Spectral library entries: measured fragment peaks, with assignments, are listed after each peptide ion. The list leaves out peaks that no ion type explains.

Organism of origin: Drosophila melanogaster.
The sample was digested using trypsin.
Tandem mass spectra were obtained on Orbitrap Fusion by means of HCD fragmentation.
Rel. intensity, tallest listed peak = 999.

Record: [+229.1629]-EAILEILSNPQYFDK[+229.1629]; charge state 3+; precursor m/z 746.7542
- 785.460 [999] "b5"
- 376.275 [388] "y1"
- 801.433 [381] "y4"
- 543.333 [367] "b3"
- 898.544 [366] "b6"
- 656.417 [346] "b4"
- 638.370 [327] "y3"
- 226.118 [245] "int(PQ)"
- 230.170 [226] "tag ion"
- 491.302 [225] "y2"
- 1026.544 [192] "y6"
- 430.249 [181] "b2"
- 1011.627 [90] "b7"
- 757.466 [75] "a5"
- 359.212 [73] "b1"
- 1080.649 [66] "b8-H2O"
- 912.465 [64] "y5-NH3"
- 929.492 [62] "y5"
- 120.081 [61] "imm F"
- 515.338 [49] "a3"
- 198.124 [46] "int(PQ-CO)"
- 389.181 [45] "int(PQY)"
- 870.549 [39] "a6"
- 513.776 [35] "y6++"
- 243.134 [35] "int(LE)"
- 136.076 [32] "imm Y"
- 1099.664 [32] "b8 iso1"
- 456.244 [31] "y5-H2O++"
- 1098.660 [30] "b8"
- 402.254 [25] "a2"
- 331.217 [25] "a1"
How sure: 0.99

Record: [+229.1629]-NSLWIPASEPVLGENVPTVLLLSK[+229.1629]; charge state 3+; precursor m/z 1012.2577
- 843.491 [999] "b5"
- 730.407 [820] "b4"
- 1099.726 [529] "y8"
- 544.328 [392] "b3"
- 463.307 [356] "y2"
- 576.391 [279] "y3"
- 689.474 [212] "y4"
- 1227.654 [174] "b9"
- 376.275 [166] "y1"
- 230.170 [164] "tag ion"
- 802.558 [162] "y5"
- 169.133 [148] "int(PV-CO)"
- 385.171 [137] "int(PASE)"
- 197.128 [123] "int(PV)"
- 702.412 [121] "a4"
- 298.175 [120] "int(VPT)"
- 431.244 [105] "b2"
- 411.259 [102] "int(PTVL)"
- 280.165 [96] "int(VPT-H2O)"
- 181.097 [87] "int(PT-H2O)"
- 815.496 [75] "a5"
- 516.333 [68] "a3"
- 169.097 [60] "int(PA)"
- 238.118 [58] "int(PAS-H2O)"
- 400.181 [55] "int(GENV)"
- 414.196 [51] "int(LGEN)"
- 610.319 [51] "int(PVLGEN)"
- 524.343 [51] "int(PTVLL)"
- 344.212 [49] "b1"
- 301.113 [49] "int(GEN)"
- 496.275 [44] "int(PVLGE)"
- 1198.799 [41] "y9"
- 310.212 [41] "int(PVL)"
- 256.129 [41] "int(PAS)"
- 199.107 [39] "int(PT)"
How sure: 0.99